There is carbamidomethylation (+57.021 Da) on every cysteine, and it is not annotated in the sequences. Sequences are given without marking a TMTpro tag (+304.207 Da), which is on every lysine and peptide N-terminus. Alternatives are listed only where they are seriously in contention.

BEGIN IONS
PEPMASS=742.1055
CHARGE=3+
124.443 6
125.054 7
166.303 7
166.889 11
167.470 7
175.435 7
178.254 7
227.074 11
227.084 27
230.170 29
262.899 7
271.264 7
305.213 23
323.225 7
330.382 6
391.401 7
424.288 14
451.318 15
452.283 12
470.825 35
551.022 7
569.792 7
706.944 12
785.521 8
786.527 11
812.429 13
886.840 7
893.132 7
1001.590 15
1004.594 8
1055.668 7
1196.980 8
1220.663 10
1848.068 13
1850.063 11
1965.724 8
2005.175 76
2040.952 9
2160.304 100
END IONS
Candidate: FM[+15.9949]NVLMLDGKK [very high]
Elemental formula: C82[13C]21H173N17[15N]6O25S2 | Precursor error: +0.3 ppm | Intensity explained: 24% | Backbone bonds with an ion: 5 of 10 | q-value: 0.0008 | Order not shown by the fragments: M2-V4, L5-L7, G9-K10
Fragment assignments: y1 at 451.32 | y3++ at 470.83 | y4 at 1055.67 | y7++ at 706.94 | b1 at 452.28 | b4 at 812.43 | b8-CH4SO at 1220.66 | a1 at 424.29 | cleaved tag at 305.21

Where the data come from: The protein sample was treated with trypsin for digestion. Instrument | Orbitrap Exploris 480. Fragments with a clear isotope pattern were recalculated as singly charged ions.